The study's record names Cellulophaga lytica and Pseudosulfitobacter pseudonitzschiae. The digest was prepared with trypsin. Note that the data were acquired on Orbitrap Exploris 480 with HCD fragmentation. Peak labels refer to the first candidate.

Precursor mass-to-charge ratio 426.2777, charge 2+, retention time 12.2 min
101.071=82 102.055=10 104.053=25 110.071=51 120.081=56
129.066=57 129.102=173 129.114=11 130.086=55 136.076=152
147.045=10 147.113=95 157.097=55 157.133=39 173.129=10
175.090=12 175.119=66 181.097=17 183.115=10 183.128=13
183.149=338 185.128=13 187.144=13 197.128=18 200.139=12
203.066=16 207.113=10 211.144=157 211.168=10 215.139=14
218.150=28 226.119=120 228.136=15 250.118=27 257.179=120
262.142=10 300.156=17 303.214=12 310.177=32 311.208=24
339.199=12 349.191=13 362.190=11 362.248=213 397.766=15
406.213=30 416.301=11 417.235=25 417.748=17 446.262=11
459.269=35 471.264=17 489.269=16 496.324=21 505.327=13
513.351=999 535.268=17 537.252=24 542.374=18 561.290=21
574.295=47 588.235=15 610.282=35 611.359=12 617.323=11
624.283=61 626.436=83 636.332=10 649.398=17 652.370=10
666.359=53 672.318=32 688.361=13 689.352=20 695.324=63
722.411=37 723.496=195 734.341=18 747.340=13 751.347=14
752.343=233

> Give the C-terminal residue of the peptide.
Arginine [R].

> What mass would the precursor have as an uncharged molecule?
850.541 Da; that is (m/z − 1.00728) times 2.

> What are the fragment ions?
175.119,y_1
303.214,y_2
416.301,y_3
513.351,y_4
257.179,y_4++
626.436,y_5
362.248,y_6++
397.766,y_7++
129.066,b_2
226.119,b_3
339.199,b_4
496.324,y_4-NH3
101.071,a_2
311.208,a_4
183.149,PI-CO internal
211.144,PI internal
129.114,immonium R

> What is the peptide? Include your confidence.
- GAPIPIKR (firm, 99%)
Probable second peptide in the scan: VGASMGMAK, charge 2, m/z 426.21; its peaks: y_1 147.113, b_2 157.097, y_2 218.150, b_3 228.136, y_3 349.191, y_4 406.213, y_5 537.252, y_6 624.283, y_7 695.324, y_8 752.343